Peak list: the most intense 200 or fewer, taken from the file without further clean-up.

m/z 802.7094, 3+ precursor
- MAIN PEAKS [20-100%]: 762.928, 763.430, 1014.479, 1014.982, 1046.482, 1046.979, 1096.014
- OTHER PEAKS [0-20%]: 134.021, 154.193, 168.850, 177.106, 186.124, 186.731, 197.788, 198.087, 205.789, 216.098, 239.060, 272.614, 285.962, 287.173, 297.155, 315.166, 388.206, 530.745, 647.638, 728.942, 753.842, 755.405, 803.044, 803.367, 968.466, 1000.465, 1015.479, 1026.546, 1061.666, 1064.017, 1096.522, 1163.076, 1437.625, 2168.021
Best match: NTVGTLQADFRAEHADM(+15.99)AESAR, probability 0.60
Peak labels: y13^2+ = 753.842; y19^2+ = 1046.482; y20^2+ = 1096.014; b2 = 216.098; b3 = 315.166; y19-64^2+ = 1014.479; y20-64^2+ = 1064.017; b2-18 = 198.087; b3-18 = 297.155; a3 = 287.173; y19-64^2+ M+1 = 1014.982; y19-64^2+ M+2 = 1015.479; y19^2+ M+1 = 1046.979; y20^2+ M+1 = 1096.522

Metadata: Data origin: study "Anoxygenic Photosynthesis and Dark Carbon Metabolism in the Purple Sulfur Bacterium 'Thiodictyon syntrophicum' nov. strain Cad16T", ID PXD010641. The biological source of the sample is Candidatus Thiodictyon syntrophicum str. Cad16. Conditions of this sample: strain: Cad16T; genome: GCA_002813775.1; material: cells from in situ dialysis bag culture; medium: autotrophic Pfennig's medium II; setting: Lake Cadagno chemocline, in situ. The proteins were cleaved with trypsin. Acquisition: HCD on Q Exactive.